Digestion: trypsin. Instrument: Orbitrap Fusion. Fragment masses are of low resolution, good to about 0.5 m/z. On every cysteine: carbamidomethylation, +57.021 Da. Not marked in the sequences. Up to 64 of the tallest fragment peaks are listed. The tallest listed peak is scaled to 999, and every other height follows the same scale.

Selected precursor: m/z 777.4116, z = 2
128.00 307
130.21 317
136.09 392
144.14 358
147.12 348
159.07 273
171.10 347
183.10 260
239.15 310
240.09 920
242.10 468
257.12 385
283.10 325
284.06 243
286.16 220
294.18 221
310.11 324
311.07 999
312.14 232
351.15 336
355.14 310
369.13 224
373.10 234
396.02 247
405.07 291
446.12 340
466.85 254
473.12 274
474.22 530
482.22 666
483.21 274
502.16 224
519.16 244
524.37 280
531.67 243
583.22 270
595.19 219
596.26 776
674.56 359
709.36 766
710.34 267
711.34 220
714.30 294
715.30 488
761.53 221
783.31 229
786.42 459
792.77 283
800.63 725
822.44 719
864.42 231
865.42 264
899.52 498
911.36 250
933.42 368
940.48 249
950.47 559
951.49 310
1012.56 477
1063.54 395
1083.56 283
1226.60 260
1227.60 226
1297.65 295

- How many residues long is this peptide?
  A total of 13 residues.

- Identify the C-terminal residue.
  Lysine, symbol K.

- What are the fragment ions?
  147.12: y1
294.18: y2
351.15: y3
482.22: y4
596.26: y5
709.36: y6
355.14: y6^2+
822.44: y7
950.47: y8
1063.54: y9
1226.60: y10
1297.65: y11
257.12: b2
239.15: b2-18
240.09: b2-17
310.11: b3-18
311.07: b3-17
473.12: b4-18
474.22: b4-17
714.30: b6-18
940.48: b8-18
136.09: Imm-Y
483.21: y4 M+1
710.34: y6 M+1
951.49: y8 M+1
1227.60: y10 M+1

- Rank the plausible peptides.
  QQAYIQILNMGFK
Estimated probability: 99%
Next best: none

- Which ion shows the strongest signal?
  The peak at m/z 311.07 is assigned to b3-17, which represents the first 3 residues (QQA), charge 1+ after loss of ammonia.

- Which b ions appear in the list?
  b2.

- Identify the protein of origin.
  GCN5-related N-acetyltransferase (Tery_3397, Q10Z26), residues 273 to 285.

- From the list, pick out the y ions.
  y1, y2, y3, y4, y5, y6, y7, y8, y9, y10 and y11.